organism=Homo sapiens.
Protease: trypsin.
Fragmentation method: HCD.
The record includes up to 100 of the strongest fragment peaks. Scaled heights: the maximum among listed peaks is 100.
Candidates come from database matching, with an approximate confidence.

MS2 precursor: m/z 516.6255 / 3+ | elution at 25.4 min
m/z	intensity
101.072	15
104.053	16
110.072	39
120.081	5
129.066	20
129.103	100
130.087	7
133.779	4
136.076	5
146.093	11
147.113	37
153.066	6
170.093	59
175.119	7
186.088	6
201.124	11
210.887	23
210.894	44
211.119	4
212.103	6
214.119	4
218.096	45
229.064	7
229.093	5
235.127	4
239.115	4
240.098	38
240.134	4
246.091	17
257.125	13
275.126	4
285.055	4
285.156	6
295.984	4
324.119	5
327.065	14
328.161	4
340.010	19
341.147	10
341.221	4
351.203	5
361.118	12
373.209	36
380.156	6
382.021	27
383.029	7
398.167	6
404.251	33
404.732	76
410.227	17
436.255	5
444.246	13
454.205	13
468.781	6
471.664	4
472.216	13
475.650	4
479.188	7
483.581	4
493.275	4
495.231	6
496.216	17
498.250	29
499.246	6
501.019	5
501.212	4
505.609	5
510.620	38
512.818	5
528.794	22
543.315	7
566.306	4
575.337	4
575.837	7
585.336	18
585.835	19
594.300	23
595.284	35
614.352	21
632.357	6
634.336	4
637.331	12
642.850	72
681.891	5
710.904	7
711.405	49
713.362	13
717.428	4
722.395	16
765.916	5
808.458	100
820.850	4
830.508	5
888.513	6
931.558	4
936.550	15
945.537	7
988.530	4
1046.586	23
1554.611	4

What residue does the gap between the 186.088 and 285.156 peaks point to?
Between the peaks lies a gap of 99.068, matching valine (V), for which the residue mass is 99.068.

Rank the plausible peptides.
QGVNNVKPPAVAPEK
Match probability: 99%

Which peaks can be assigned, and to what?
129.10 y1-H2O; 808.46 y8; 404.73 y8^2+; 711.41 y7; 510.62 parent-H2O^3+; 147.11 y1; 373.21 y3; 595.28 b6-NH3; 594.30 b6-H2O; 614.35 y6; 410.23 b8-H2O^2+; 496.22 b5-NH3; 722.40 b7-H2O; 936.55 y9; 101.07 a1; 444.25 y4; 130.09 y1-NH3; 543.32 y5; 495.23 b5-H2O; 632.36 y12^2+; 186.09 b2; 468.78 y9^2+; 285.16 b3; 681.89 y13^2+; 436.26 internal PPAVA; 575.34 y11^2+; 988.53 b10-NH3; 328.16 internal VNN

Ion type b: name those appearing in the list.
b2 and b3.

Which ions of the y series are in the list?
y1, y3, y4, y5, y6, y7, y8, y9, y11, y12 and y13.

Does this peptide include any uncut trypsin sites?
No site was missed.